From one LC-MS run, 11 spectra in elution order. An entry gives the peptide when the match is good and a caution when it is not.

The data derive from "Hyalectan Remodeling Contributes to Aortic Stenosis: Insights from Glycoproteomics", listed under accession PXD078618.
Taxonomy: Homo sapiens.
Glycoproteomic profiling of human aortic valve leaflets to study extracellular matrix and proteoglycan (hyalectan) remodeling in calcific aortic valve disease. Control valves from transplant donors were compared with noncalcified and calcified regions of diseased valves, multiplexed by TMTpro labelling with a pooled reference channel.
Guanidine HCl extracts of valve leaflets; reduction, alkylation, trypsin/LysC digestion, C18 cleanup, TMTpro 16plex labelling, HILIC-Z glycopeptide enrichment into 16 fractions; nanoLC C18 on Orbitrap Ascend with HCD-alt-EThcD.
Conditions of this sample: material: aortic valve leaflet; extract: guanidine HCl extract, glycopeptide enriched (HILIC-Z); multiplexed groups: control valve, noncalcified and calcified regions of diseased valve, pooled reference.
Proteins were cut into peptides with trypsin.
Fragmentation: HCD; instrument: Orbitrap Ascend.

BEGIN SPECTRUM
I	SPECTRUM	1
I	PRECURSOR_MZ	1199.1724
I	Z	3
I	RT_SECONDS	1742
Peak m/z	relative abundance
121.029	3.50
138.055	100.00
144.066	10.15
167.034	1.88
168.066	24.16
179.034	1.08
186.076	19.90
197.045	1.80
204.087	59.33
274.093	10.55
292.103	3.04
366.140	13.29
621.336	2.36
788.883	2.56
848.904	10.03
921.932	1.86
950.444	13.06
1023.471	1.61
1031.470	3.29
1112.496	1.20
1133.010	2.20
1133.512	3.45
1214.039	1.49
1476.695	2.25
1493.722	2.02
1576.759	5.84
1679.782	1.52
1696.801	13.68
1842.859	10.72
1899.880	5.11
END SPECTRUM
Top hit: none found

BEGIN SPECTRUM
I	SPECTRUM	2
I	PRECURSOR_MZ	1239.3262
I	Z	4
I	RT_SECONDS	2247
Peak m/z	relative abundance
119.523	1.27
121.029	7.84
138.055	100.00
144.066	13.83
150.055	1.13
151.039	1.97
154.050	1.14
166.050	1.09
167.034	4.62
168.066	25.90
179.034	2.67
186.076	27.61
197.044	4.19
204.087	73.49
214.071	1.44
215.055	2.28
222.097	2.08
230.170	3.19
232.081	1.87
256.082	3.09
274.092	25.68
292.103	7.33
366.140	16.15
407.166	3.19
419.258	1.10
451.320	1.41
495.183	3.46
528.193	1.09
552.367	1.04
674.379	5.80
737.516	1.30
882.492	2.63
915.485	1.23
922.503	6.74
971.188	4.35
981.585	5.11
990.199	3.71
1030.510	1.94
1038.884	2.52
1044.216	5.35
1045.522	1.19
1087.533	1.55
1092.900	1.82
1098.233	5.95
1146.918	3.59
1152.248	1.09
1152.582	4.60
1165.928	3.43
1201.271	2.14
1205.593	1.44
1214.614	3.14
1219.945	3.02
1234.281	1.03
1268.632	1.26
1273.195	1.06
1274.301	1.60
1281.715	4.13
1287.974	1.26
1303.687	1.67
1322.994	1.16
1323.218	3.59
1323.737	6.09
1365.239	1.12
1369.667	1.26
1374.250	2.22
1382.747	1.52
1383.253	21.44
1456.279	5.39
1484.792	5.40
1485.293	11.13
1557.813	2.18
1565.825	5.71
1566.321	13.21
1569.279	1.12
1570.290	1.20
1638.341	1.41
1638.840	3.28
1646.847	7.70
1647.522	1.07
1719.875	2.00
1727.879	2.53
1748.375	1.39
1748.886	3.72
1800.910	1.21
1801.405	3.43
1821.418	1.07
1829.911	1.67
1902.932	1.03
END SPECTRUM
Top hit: (tmtpro)-K(tmtpro)EDALN(HexNAc5Hex4Fuc1NeuAc2)ETRESETK(tmtpro)
ID confidence: 90%
Alternatives: n/a
PTMs: a TMTpro tag on the N-terminus, a TMTpro tag on K1, an N-glycan of composition HexNAc5Hex4Fuc1NeuAc2 on N6 and a TMTpro tag on K14 | Chemical formula: C182[13C]21H336N30[15N]6O103 | Bond coverage: 4 of 13
Peak identities: HexNAc fragment = 138.055, HexNAc fragment = 144.066, HexNAc-2H2O = 168.066, HexNAc-H2O = 186.076, HexNAc = 204.087, NeuAc-H2O = 274.092, NeuAc = 292.103, HexHexNAc = 366.140, y1 = 451.320, Hex2HexNAc = 528.193, y2 = 552.367, b1 = 737.516, Y1+++ = 922.503, Y1+Fuc+++ = 971.188, b3 = 981.585, Y2+++ = 990.199, Y2+Fuc+++ = 1038.884, Y3+++ = 1044.216, Y4+++ = 1098.233, Y5+++ = 1152.248, Y0++ = 1281.715, Y1++ = 1383.253, Y1+Fuc++ = 1456.279, Y2++ = 1484.792, Y2++ 13C = 1485.293, Y2+Fuc++ = 1557.813, Y3++ = 1565.825, Y3++ 13C = 1566.321, Y4++ = 1646.847, Y5++ = 1727.879

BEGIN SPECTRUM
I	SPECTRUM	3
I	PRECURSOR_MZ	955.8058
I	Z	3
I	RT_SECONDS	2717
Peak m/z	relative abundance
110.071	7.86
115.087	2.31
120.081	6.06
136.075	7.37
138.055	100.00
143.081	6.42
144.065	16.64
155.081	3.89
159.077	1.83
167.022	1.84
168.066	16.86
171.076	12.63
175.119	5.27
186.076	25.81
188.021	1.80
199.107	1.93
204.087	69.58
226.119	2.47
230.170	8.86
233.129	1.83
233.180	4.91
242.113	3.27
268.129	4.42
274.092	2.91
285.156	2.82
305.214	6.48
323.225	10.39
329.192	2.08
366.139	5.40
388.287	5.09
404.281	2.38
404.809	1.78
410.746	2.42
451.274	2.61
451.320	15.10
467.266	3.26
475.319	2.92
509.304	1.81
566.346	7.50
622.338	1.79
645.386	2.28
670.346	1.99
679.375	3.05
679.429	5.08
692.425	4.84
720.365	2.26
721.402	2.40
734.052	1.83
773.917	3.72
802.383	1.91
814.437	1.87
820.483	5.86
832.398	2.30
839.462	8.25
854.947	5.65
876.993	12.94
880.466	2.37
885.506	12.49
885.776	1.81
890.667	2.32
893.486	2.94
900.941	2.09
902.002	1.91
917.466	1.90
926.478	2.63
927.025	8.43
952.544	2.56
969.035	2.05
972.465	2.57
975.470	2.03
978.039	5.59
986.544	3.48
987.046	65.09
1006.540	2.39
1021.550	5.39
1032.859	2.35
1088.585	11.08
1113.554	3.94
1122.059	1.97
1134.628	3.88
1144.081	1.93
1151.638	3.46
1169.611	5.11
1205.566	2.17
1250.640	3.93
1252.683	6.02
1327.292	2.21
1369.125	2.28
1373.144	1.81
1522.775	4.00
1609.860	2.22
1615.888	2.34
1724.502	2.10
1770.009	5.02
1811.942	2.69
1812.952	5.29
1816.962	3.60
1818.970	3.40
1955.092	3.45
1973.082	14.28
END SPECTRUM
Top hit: (tmtpro)-N(HexNAc3Hex3)VTAQIC(cam)IDK(tmtpro)
ID confidence: 90%
Alternatives: n/a
PTMs: a TMTpro tag on the N-terminus, an N-glycan of composition HexNAc3Hex3 on N1, carbamidomethylation on C7 and a TMTpro tag on K10 | Chemical formula: C106[13C]14H203N19[15N]4O53S | Bond coverage: 7 of 9
Peak identities: HexNAc fragment = 138.055, HexNAc fragment = 144.065, HexNAc-2H2O = 168.066, HexNAc-H2O = 186.076, HexNAc = 204.087, intact tag = 305.214, HexHexNAc = 366.139, y1 = 451.320, y2 = 566.346, y3 = 679.429, y4 = 839.462, Y0++ = 885.506, y5 = 952.544, Y1++ = 987.046, Y2++ = 1088.585, y7 = 1151.638, Y3++ = 1169.611, Y4++ = 1250.640, y8 = 1252.683, Y0 = 1770.009, Y1 = 1973.082

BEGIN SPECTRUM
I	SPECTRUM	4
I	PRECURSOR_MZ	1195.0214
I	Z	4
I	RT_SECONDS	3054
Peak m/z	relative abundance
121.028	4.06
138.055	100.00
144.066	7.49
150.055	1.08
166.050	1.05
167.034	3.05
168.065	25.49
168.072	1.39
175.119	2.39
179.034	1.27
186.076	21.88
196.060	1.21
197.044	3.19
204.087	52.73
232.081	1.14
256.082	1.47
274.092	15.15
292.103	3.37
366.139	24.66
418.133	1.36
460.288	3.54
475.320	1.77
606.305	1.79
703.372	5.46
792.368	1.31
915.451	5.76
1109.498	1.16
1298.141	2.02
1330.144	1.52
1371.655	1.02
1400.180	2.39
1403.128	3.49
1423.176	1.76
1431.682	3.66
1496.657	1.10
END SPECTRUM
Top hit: (tmtpro)-GLTFQQN(HexNAc5Hex5NeuAc1)ASSM(ox)C(cam)VPDQDTAIR at M+1
ID confidence: 90%
Alternatives: n/a
PTMs: a TMTpro tag on the N-terminus, an N-glycan of composition HexNAc5Hex5NeuAc1 on N7, oxidation on M11 and carbamidomethylation on C12 | Chemical formula: C185[13C]7H312N36[15N]2O97S2 | Bond coverage: 5 of 20
Peak identities: HexNAc fragment = 138.055, HexNAc fragment = 144.066, HexNAc-2H2O = 168.065, y1 = 175.119, HexNAc-H2O = 186.076, HexNAc = 204.087, NeuAc-H2O = 274.092, NeuAc = 292.103, HexHexNAc = 366.139, y4 = 460.288, b2 = 475.320, y6 = 703.372, y8 = 915.451, Y0++ = 1330.144, Y1++ = 1431.682

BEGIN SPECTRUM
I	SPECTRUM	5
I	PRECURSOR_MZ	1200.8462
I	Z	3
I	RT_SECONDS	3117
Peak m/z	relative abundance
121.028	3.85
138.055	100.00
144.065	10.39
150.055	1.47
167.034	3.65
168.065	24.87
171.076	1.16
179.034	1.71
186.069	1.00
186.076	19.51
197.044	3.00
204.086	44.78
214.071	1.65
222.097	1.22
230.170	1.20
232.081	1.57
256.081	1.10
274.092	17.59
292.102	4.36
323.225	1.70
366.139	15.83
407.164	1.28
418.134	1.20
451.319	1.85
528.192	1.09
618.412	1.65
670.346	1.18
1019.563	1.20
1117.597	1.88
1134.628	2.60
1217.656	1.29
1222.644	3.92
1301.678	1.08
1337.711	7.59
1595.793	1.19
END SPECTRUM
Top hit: (tmtpro)-SIINATDP with an N-glycan of about 2466 Da, composition not settled
ID confidence: 90%
Alternatives: n/a
Peak identities: HexNAc fragment = 138.055, HexNAc fragment = 144.065, HexNAc-2H2O = 168.065, HexNAc-H2O = 186.076, HexNAc = 204.086, NeuAc-H2O = 274.092, NeuAc = 292.102, HexHexNAc = 366.139, Hex2HexNAc = 528.192, b3 = 618.412, b7 = 1019.563, Y0 = 1134.628, Y1 = 1337.711

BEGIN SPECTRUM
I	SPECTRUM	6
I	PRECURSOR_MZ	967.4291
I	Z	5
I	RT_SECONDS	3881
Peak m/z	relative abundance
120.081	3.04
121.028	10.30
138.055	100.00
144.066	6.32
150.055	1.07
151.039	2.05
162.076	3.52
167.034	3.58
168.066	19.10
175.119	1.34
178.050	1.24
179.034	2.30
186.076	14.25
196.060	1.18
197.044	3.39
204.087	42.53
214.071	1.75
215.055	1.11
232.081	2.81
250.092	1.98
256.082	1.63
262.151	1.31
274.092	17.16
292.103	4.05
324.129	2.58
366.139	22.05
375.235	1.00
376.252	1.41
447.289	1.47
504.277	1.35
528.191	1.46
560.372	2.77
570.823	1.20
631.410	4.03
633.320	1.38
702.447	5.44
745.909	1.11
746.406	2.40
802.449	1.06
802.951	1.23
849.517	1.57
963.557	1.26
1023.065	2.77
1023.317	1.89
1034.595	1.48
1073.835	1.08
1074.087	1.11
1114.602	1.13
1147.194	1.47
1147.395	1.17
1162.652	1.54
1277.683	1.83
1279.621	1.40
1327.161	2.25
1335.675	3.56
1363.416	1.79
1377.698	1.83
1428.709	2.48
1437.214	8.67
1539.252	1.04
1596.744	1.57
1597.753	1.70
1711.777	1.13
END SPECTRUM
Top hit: no confident match

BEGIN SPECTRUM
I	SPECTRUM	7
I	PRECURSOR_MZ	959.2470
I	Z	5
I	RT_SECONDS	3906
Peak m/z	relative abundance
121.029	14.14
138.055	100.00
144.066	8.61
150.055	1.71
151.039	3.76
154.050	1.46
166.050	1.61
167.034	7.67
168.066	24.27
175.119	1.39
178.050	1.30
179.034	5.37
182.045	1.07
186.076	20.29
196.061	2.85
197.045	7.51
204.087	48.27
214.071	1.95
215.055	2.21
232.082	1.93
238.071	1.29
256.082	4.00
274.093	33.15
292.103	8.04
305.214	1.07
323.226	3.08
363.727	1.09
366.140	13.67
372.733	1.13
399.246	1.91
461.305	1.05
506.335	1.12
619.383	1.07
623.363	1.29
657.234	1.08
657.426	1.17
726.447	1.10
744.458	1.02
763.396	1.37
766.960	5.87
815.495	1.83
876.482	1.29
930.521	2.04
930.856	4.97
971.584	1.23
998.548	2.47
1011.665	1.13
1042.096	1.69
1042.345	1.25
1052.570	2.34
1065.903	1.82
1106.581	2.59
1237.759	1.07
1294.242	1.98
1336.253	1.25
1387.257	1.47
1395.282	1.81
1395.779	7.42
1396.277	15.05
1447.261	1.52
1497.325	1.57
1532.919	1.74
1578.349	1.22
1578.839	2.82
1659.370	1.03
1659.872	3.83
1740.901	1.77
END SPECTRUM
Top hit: unidentified

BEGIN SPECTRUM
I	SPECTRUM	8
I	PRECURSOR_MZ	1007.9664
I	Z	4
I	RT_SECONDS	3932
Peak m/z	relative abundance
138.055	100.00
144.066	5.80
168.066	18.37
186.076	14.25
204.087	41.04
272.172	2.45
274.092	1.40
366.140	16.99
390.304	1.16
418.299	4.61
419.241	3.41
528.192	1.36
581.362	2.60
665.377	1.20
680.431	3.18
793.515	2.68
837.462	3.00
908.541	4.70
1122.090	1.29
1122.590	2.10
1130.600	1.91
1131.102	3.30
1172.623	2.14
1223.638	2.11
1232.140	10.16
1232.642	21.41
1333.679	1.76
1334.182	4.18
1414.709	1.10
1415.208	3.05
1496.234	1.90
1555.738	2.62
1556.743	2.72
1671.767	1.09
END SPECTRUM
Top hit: (tmtpro)-IYVLDGTQNDTAFVFPR carrying about 1769 Da of N-glycan of unsettled composition
ID confidence: 90%
Alternatives: n/a
Peak identities: HexNAc fragment = 138.055, HexNAc fragment = 144.066, HexNAc-2H2O = 168.066, HexNAc-H2O = 186.076, HexNAc = 204.087, y2 = 272.172, HexHexNAc = 366.140, a1 = 390.304, b1 = 418.299, y3 = 419.241, Hex2HexNAc = 528.192, b2 = 581.362, y5 = 665.377, b3 = 680.431, b4 = 793.515, y7 = 837.462, b5 = 908.541, Y0++ = 1130.600, Y0++ 13C = 1131.102, Y1++ = 1232.140, Y1++ 13C = 1232.642, Y2++ = 1333.679, Y2++ 13C = 1334.182, Y3++ = 1414.709, Y3++ 13C = 1415.208

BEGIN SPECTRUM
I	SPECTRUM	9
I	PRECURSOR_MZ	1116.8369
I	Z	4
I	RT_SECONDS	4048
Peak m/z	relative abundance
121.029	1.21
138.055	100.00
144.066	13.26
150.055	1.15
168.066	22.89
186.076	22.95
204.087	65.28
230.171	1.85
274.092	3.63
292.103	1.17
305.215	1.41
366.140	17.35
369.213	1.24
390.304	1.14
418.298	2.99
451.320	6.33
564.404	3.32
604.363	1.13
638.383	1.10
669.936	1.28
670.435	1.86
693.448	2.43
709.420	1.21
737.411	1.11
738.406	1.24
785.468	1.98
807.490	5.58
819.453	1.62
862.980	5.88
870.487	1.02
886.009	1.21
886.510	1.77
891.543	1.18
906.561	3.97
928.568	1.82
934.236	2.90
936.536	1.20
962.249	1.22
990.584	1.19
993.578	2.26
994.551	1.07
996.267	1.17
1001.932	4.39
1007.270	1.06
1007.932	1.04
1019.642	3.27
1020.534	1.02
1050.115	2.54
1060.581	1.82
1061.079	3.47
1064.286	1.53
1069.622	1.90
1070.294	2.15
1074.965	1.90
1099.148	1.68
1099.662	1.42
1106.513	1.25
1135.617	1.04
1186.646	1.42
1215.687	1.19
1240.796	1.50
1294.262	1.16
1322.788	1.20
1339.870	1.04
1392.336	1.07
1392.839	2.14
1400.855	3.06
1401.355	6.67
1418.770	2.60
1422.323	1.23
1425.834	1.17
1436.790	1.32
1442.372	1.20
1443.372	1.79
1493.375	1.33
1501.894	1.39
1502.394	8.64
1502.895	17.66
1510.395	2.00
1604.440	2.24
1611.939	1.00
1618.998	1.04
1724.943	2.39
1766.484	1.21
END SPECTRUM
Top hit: (tmtpro)-IFLK(tmtpro)EVNDTLLVNELK(tmtpro) plus an N-glycan near 1664 Da; its composition is open
ID confidence: 90%
Alternatives: n/a
Peak identities: HexNAc fragment = 138.055, HexNAc fragment = 144.066, HexNAc-2H2O = 168.066, HexNAc-H2O = 186.076, HexNAc = 204.087, intact tag = 305.215, HexHexNAc = 366.140, a1 = 390.304, b1 = 418.298, y1 = 451.320, y2 = 564.404, b6++ = 669.936, b6++ 13C = 670.435, y3 = 693.448, y4 = 807.490, b10++ = 891.543, y5 = 906.561, Y0+++ = 934.236, Y1+++ = 1001.932, y6 = 1019.642, Y2+++ = 1069.622, Y0++ = 1400.855, Y0++ 13C = 1401.355, Y1++ = 1502.394, Y1++ 13C = 1502.895

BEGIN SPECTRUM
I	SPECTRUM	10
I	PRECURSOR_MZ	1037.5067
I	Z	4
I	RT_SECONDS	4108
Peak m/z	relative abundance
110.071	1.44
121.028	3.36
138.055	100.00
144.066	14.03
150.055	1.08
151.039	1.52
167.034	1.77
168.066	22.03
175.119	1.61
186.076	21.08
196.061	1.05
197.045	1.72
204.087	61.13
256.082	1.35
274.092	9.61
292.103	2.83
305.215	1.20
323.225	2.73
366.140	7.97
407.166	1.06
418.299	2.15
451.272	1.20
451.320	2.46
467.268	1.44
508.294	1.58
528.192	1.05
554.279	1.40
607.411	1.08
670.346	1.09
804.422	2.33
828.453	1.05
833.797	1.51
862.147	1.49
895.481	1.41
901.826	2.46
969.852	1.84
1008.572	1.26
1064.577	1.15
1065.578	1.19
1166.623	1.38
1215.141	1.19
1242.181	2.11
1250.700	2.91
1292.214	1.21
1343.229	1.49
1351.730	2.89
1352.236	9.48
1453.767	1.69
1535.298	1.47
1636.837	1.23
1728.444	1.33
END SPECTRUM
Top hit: (tmtpro)-LGSFEGLVNLTFIHLQHNR plus an N-glycan near 1648 Da; its composition is open
ID confidence: 90%
Alternatives: n/a
Peak identities: imm(H) = 110.071, HexNAc fragment = 138.055, HexNAc fragment = 144.066, HexNAc-2H2O = 168.066, y1 = 175.119, HexNAc-H2O = 186.076, HexNAc = 204.087, intact tag = 305.215, HexHexNAc = 366.140, b1 = 418.299, Hex2HexNAc = 528.192, y4 = 554.279, y6 = 804.422, Y0+++ = 833.797, b6 = 895.481, b7 = 1008.572, y8 = 1064.577, y8 13C = 1065.578, Y1++ = 1351.730

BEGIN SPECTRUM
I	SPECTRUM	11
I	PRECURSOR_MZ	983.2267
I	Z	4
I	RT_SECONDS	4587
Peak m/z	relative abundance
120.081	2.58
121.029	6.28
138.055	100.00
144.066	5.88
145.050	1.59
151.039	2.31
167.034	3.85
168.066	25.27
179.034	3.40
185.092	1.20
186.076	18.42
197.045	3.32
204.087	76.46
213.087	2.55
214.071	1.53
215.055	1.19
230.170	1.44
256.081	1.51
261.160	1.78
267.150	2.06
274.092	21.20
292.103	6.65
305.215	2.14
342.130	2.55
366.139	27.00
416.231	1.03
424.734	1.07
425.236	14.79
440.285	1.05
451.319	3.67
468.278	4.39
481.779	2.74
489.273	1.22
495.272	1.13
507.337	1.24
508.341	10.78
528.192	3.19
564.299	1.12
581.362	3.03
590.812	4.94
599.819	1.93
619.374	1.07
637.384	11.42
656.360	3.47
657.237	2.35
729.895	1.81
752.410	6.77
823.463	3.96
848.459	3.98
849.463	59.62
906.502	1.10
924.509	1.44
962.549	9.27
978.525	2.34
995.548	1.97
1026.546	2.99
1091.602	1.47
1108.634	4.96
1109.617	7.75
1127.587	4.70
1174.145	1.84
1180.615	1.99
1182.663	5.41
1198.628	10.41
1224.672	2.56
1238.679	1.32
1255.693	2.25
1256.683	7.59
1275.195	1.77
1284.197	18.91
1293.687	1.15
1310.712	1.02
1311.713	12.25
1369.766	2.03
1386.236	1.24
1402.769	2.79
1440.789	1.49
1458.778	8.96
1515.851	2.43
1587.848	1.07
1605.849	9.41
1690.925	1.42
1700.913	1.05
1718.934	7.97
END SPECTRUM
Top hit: (tmtpro)-YLGNATAIFFLPDEGK(tmtpro) plus an N-glycan near 1566 Da; its composition is open
ID confidence: 90%
Alternatives: n/a
Peak identities: imm(F) = 120.081, HexNAc fragment = 138.055, HexNAc fragment = 144.066, HexNAc-2H2O = 168.066, int(PD-CO) = 185.092, HexNAc-H2O = 186.076, HexNAc = 204.087, int(PD) = 213.087, int(IF) = 261.160, intact tag = 305.215, int(PDE) = 342.130, HexHexNAc = 366.139, y5-H2O++ = 416.231, y5++ = 425.236, a1 = 440.285, y1 = 451.319, b1 = 468.278, y6++ = 481.779, y2 = 508.341, Hex2HexNAc = 528.192, b2 = 581.362, y3-H2O = 619.374, y3 = 637.384, y4 = 752.410, b5 = 823.463, y5 = 849.463, b6-H2O = 906.502, b6 = 924.509, y6 = 962.549, b7-NH3 = 978.525, b7 = 995.548, b8-NH3 = 1091.602, b8 = 1108.634, y7 = 1109.617, Y0++ = 1182.663, b9-NH3 = 1238.679, b9 = 1255.693, y8 = 1256.683, Y1++ = 1284.197, y9 = 1369.766, b10 = 1402.769, Y2+Fuc++ = 1458.778, b11 = 1515.851